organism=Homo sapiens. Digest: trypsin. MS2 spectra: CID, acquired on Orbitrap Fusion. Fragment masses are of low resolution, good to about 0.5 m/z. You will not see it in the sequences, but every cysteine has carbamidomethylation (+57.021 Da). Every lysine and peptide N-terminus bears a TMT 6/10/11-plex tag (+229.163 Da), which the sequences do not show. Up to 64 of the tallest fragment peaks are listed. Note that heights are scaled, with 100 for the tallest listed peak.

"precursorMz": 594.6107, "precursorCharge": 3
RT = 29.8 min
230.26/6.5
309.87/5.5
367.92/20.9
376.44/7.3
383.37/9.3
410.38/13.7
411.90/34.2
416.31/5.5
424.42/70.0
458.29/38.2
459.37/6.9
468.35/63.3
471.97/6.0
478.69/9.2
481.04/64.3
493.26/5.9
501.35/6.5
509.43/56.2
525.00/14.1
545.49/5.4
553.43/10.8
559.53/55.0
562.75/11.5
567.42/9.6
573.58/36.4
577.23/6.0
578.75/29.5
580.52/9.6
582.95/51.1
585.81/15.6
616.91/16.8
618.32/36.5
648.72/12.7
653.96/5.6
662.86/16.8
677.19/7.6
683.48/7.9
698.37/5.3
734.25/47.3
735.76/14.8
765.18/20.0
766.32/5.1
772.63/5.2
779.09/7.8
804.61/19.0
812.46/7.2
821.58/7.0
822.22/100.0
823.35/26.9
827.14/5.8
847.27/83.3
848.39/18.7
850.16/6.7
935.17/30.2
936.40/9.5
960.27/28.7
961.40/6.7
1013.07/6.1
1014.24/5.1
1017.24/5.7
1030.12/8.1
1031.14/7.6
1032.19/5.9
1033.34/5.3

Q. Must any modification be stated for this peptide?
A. Yes, record oxidation on M2 and oxidation on M9.

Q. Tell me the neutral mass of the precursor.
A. With 1.00728 as the proton mass, (m/z − 1.00728) × 3 = 1780.810 Da.

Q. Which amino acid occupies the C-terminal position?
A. Arginine, symbol R.

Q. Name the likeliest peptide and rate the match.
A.
1. GM[+15.9949]DQGLLGM[+15.9949]CPGER: secure

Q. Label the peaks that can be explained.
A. y6^2 at 383.37; y7^2 at 411.90; y4 at 458.29; y4 iso1 at 459.37; y8^2 at 468.35; b7^2 at 481.04; b8^2 at 509.43; y9^2 at 525.00; y10^2 at 553.43; b9^2 at 582.95; y5 at 618.32; b10^2 at 662.86; b4 at 677.19; b5 at 734.25; y6 at 765.18; y6 iso1 at 766.32; b13^2 at 804.61; y7 at 822.22; y7 iso1 at 823.35; b6 at 847.27; b6 iso1 at 848.39; y8 at 935.17; b7 at 960.27; b7 iso1 at 961.40; b8 at 1017.24

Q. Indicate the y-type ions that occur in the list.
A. y4, y5, y6, y7, y8, y9 and y10.